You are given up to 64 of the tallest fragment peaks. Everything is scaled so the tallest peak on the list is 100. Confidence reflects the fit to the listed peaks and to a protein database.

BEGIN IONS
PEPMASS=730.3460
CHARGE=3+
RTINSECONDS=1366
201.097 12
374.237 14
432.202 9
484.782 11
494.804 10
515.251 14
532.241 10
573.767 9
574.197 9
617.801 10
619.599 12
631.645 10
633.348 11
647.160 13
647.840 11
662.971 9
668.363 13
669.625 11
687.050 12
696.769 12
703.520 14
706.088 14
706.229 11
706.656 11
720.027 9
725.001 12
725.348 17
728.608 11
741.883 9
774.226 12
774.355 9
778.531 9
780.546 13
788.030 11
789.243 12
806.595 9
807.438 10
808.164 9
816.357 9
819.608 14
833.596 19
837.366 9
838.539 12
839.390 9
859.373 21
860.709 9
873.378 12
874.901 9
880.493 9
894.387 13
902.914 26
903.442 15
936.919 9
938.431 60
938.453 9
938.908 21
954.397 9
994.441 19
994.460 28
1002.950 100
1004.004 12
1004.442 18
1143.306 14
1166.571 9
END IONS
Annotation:
y3 +KNL	374.24
y13²⁺	774.36
y16²⁺ +GAE	902.91
y17²⁺ +A	938.43
y18²⁺ +E	1002.95
y7-NH3	859.37
y16-NH3²⁺	894.39
y18-NH3²⁺	994.44
b12-H2O	1166.57
Proposed sequence: AIEAGAEDVKEAEDEEEKNL (good)
Modifications: none
Elemental formula: C90H145N23O40
Calculated mass: 2188.0019 Da
Precursor mass error: +6.5 ppm
Share of listed intensity explained: 29%
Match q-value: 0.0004

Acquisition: The sample analysed here came from Mus musculus. Sample conditions: material: liver; extract: endogenous peptide extract. Protease digestion: not performed. These spectra were measured on timsTOF HT.